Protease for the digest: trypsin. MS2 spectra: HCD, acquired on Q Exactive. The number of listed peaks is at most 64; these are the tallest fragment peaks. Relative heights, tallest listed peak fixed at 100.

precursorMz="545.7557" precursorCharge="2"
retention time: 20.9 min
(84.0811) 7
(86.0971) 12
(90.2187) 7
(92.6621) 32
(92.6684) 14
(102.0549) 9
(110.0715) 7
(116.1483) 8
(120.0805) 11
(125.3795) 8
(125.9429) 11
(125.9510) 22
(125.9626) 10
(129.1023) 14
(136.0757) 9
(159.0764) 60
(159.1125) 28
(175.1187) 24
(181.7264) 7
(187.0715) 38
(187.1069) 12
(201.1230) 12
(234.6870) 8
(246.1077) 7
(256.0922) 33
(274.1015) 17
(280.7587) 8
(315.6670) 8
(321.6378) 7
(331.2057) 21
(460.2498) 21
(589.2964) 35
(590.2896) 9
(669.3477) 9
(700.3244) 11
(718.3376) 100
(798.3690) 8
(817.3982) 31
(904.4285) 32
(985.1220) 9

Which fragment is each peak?
175.1187 y1 +R
331.2057 y3 +GV
460.2498 y4 +E
589.2964 y5 +E
718.3376 y6 +E
817.3982 y7 +V
904.4285 y8 +S
187.0715 b2 +DA
274.1015 b3 +S
700.3244 y6-H2O
256.0922 b3-H2O
159.0764 a2
246.1077 a3
159.1125 internal SV-CO
187.1069 internal SV
102.0549 imm E

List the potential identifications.
DASVEEEGVR
Reliability: 99%

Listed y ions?
y1, y3, y4, y5, y6, y7 and y8.

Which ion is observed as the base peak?
For m/z 718.3376, the assignment is y6: the last 6 residues (EEEGVR), charge 1+.

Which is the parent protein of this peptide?
Cystatin-C (CST3, P01034), residues 41 to 50.

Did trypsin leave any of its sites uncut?
No.